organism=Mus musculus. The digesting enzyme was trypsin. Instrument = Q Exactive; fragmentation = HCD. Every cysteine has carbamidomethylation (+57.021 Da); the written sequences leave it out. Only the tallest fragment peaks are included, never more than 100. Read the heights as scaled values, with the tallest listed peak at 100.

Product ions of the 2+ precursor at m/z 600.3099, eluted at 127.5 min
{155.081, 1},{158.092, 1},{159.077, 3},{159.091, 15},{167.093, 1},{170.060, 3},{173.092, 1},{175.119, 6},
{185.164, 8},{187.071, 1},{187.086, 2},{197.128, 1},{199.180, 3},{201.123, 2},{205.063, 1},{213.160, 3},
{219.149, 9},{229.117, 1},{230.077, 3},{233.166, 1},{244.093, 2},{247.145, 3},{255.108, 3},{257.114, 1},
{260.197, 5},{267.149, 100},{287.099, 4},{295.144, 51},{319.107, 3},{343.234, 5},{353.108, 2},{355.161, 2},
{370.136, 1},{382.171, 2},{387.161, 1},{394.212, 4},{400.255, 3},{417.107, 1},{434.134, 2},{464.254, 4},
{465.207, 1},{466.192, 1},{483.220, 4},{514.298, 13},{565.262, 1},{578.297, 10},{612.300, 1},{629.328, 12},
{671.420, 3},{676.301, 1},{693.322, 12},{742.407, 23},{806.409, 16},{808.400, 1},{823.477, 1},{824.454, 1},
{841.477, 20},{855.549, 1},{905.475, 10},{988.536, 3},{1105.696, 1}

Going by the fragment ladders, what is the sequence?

Charge 2+ and m/z 600.3099 put the neutral mass of the precursor at 1198.605 Da.

y series, C-terminal residue first, counted from water plus a proton (19.018):
y2 260.197: +241.179 = a gap that fits K + L/I (order open)
y4 464.254: +204.057 = a gap that fits G + M(+15.99) (order open)
y5 578.297: +114.043 = N
y6 693.322: +115.025 = D
y7 806.409: +113.087 = L/I
y8 905.475: +99.066 = V
Delta (MH+ - last y): 294.14 = tentatively F + F

Series: b; read from: N-terminus; start: a proton (1.007):
b2 295.144: +294.137 = tentatively F + F
b3 394.212: +99.068 = V

These steps get as far as [gap 294.137]VLDN[gap 204.057][gap 241.179], leaving the gaps open. Any L could be I.

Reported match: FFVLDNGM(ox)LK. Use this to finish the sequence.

294.137: FF, 294.137 by calculation
204.057: GM(ox), 204.057 by calculation
241.179: LK, 241.179 by calculation
Calculated mass 1198.606 Da; observed 1198.605 Da.

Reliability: very strong, 99%
Fragment matches: 185.164 -> int. VL-CO | 201.123 -> int. LD-CO | 205.063 -> int. GM(ox) | 213.160 -> int. VL | 219.149 -> int. FV-CO | 229.117 -> int. LD | 230.077 -> int. DN | 247.145 -> int. FV | 260.197 -> y2 | 267.149 -> a2 | 287.099 -> int. DNG | 295.144 -> b2 | 319.107 -> int. NGM(ox) | 343.234 -> y3-CH4SO | 394.212 -> b3 | 400.255 -> y4-CH4SO | 434.134 -> int. DNGM(ox) | 464.254 -> y4 | 514.298 -> y5-CH4SO | 578.297 -> y5 | 629.328 -> y6-CH4SO | 676.301 -> y6-NH3 | 693.322 -> y6 | 742.407 -> y7-CH4SO | 806.409 -> y7 | 841.477 -> y8-CH4SO | 905.475 -> y8